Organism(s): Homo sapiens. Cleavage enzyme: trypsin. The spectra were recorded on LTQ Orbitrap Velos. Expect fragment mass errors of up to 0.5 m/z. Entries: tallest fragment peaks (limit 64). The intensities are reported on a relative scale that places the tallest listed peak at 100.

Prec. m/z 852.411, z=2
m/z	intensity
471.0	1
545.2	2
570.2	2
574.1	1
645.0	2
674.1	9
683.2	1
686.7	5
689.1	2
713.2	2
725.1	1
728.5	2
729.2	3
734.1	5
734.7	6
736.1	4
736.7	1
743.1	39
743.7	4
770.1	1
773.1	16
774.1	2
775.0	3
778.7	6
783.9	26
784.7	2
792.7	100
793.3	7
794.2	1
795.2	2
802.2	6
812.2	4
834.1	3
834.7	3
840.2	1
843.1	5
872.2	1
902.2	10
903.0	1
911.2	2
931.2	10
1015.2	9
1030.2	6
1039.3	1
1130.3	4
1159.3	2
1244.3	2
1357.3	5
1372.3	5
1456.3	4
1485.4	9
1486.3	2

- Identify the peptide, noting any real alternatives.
    KCDPTEVELDNQIVT	secure, 99%

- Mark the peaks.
  574.1 y5 | 689.1 y6 | 802.2 y7 | 931.2 y8 | 1030.2 y9 | 1357.3 y12 | 674.1 b6 | 773.1 b7 | 902.2 b8 | 1015.2 b9 | 1130.3 b10 | 1244.3 b11 | 1372.3 b12 | 686.7 b12²⁺ | 1485.4 b13 | 743.1 b13²⁺ | 792.7 b14²⁺ | 783.9 b14-H2O²⁺ | 843.1 prec-H2O²⁺ | 774.1 b7 M+1 | 903.0 b8 M+1 | 1486.3 b13 M+1